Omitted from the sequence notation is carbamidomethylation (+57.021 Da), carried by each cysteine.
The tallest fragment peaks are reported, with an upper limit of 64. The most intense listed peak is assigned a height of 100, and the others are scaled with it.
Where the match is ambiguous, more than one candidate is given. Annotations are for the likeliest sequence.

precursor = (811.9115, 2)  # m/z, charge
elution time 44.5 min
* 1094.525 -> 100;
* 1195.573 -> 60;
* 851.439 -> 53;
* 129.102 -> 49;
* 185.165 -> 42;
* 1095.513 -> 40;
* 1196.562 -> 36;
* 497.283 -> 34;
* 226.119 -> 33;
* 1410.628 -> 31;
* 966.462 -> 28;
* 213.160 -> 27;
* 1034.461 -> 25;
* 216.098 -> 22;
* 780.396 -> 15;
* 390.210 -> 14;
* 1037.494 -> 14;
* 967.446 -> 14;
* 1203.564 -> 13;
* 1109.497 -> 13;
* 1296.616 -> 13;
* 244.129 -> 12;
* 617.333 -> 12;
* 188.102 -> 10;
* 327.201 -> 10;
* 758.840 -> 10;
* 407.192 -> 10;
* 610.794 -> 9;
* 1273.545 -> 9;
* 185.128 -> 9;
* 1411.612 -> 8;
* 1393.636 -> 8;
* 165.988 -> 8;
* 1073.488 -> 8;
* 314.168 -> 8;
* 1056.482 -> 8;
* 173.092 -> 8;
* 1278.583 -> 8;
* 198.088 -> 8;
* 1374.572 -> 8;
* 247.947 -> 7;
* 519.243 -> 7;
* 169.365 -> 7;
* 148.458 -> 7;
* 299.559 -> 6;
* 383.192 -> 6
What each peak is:
a2 185.165
int. NT-CO 188.102
int. NT-H2O 198.088
b2 213.160
int. NT 216.098
b3 327.201
y4 390.210
y6 617.333
y7 780.396
y8 851.439
y9 966.462
y10 1037.494
y11 1094.525
y12 1195.573
y13-H2O 1278.583
y13 1296.616
y14-NH3 1393.636
First choice: VLNTTGADAYNLGTGR
How sure: high
Elemental formula: C68H111N21O25; Bonds covered: 10 of 15; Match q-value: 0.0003; From protein: UDP-glucose 4-epimerase (galE, A0AAP4DHR6); Location: 249-264; Neutral mass: 1621.808 Da

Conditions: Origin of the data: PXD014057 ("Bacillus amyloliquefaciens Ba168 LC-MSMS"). The sample was obtained from Bacillus amyloliquefaciens. Sample details: strain: Ba168 (CGMCC 6462); material: culture supernatant proteins; medium: inorganic nitrogen medium (glucose, ammonium sulfate); time: 72 h; extract: ammonium sulfate precipitate, tryptic digest. Protease used: trypsin. MS used: Q Exactive.